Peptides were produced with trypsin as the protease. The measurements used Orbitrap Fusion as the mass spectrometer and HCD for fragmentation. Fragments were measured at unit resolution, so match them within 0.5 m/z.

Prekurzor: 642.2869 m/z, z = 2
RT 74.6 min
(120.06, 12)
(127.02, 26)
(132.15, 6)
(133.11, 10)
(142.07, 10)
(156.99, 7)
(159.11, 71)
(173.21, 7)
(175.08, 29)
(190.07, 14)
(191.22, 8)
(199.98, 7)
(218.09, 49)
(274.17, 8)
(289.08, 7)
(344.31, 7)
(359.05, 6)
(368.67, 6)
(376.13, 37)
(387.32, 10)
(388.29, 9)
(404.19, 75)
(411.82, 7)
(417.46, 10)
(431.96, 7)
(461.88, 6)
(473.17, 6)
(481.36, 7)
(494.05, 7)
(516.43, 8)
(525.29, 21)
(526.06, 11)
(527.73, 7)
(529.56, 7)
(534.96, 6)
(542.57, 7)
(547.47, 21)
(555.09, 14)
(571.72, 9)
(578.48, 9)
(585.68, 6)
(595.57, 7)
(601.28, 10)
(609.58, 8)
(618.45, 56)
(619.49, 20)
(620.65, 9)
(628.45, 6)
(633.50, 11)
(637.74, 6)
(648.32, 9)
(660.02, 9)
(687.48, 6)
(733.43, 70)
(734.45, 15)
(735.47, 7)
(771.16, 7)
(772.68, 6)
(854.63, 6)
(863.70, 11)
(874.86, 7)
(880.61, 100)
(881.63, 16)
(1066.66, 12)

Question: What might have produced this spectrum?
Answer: C(+57.02)GWFDAC(+57.02)LVR
Probability correct: 0.99

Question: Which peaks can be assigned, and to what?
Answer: 120.06 [imm. F] | 133.11 [a(1)] | 159.11 [imm. W] | 175.08 [y(1)] | 190.07 [a(2)] | 199.98 [b(2)-H2O] | 218.09 [b(2)] | 274.17 [y(2)] | 376.13 [a(3)] | 387.32 [y(3)] | 404.19 [b(3)] | 547.47 [y(4)] | 601.28 [y(5)-NH3] | 618.45 [y(5)] | 619.49 [y(5)+i] | 633.50 [p-H2O(2+)] | 648.32 [b(5)-H2O] | 733.43 [y(6)] | 734.45 [y(6)+i] | 880.61 [y(7)] | 881.63 [y(7)+i] | 1066.66 [y(8)]

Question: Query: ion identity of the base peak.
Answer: You are looking at y(7) at m/z 880.61, which corresponds to the last 7 residues (FDACLVR), charge 1+.